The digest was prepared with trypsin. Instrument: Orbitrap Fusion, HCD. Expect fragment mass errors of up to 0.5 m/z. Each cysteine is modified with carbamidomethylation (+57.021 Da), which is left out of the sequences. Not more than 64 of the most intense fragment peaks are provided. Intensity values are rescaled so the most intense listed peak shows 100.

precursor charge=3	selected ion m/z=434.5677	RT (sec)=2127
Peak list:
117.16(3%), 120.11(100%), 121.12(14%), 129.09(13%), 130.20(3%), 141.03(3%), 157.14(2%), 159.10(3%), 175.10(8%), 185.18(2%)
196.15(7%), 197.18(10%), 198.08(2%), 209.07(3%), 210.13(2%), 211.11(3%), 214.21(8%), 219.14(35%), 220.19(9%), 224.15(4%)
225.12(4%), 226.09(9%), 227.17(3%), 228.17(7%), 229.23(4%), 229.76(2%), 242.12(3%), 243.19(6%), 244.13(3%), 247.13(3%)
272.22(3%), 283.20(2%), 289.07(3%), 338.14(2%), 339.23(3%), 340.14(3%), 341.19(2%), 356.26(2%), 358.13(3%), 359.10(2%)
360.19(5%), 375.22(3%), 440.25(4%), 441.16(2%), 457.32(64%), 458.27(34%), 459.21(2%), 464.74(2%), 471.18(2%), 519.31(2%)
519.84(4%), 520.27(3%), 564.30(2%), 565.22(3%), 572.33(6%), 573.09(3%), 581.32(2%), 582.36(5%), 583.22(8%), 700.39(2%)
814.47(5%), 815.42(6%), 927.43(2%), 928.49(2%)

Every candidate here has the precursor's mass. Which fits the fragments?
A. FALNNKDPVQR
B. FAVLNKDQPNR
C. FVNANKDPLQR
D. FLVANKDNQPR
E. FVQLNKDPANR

E, namely FVQLNKDPANR.

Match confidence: 99%
Peak labels: 120.11 is F immonium, 157.14 is y1-H2O, 175.10 is y1, 219.14 is a2, 247.13 is b2, 360.19 is y3, 375.22 is b3, 440.25 is y4-NH3, 457.32 is y4, 564.30 is b10++, 572.33 is y5, 700.39 is y6, 814.47 is y7